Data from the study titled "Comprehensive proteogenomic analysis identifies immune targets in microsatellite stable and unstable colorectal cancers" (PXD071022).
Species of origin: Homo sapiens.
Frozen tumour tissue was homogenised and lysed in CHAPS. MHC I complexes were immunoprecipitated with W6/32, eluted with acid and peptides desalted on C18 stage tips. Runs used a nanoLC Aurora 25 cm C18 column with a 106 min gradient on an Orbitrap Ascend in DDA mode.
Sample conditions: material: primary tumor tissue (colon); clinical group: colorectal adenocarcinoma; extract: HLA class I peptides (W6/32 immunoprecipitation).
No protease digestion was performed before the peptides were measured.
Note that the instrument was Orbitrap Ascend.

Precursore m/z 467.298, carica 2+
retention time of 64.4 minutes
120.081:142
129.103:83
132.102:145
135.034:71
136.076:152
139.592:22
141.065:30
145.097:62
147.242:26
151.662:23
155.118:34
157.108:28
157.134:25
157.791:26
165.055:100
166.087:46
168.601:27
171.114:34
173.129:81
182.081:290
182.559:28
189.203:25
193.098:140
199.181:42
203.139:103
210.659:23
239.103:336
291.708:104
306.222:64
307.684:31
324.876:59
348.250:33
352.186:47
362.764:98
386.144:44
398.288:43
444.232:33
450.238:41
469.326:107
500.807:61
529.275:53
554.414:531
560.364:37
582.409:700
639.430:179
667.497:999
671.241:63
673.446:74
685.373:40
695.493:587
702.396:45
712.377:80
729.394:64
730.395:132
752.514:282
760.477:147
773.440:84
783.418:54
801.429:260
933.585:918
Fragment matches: 182.081 (y1) | 239.103 (y2) | 352.186 (y3) | 398.288 (b3) | 469.326 (b4) | 582.409 (b5) | 291.708 (b5++) | 695.493 (b6) | 348.250 (b6++) | 752.514 (b7) | 554.414 (a5) | 667.497 (a6) | 933.585 (precursor) | 136.076 (imm Y)
Peptide: RKIAILGY
ID confidence: confident, 99%
Molecular formula: C44H76N12O10
Explained intensity: 62%
Source protein: GTP-binding protein Rheb (RHEB, Q15382)
Residues: 7-14
Taxon: Homo sapiens
Observed mass: 932.581 Da
Order taken from the database: R1-I3